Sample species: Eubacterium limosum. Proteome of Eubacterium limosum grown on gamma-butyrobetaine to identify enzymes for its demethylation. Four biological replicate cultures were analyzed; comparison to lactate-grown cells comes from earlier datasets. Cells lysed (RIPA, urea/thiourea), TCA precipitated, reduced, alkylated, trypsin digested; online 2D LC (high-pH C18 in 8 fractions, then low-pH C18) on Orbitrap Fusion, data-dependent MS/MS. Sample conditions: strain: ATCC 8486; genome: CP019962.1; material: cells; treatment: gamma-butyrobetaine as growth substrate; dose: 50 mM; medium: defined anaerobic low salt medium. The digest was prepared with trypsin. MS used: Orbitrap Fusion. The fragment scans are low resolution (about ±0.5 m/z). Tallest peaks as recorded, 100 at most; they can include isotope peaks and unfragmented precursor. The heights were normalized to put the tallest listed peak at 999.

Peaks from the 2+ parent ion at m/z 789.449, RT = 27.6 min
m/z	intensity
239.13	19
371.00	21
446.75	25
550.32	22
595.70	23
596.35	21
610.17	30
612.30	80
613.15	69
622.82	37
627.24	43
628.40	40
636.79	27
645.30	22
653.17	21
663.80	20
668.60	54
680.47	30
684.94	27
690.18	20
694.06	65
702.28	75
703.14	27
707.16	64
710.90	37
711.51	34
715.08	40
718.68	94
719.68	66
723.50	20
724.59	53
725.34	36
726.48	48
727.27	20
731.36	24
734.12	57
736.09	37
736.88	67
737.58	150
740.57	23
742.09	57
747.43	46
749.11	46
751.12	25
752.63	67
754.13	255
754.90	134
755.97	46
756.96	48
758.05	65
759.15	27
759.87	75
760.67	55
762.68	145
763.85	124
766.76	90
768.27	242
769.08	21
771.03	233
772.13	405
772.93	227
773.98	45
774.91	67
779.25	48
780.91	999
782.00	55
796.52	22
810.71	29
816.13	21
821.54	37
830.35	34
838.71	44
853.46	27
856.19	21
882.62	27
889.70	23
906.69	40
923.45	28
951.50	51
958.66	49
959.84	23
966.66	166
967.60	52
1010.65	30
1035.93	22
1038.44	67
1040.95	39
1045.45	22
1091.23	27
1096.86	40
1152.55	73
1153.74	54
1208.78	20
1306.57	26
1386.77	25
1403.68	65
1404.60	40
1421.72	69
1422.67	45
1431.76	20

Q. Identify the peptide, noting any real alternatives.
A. RVNLELILSNHNR
Reliability: secure
Runners-up: none in contention

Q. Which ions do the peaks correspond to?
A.
239.13  b2-17
610.17  y5-17
612.30  b5
627.24  y5
853.46  y7
951.50  b8
966.66  y8
967.60  y8 M+1
1038.44  b9
1152.55  b10
1153.74  b10 M+1
1386.77  b12-17
1421.72  y12
1422.67  y12 M+1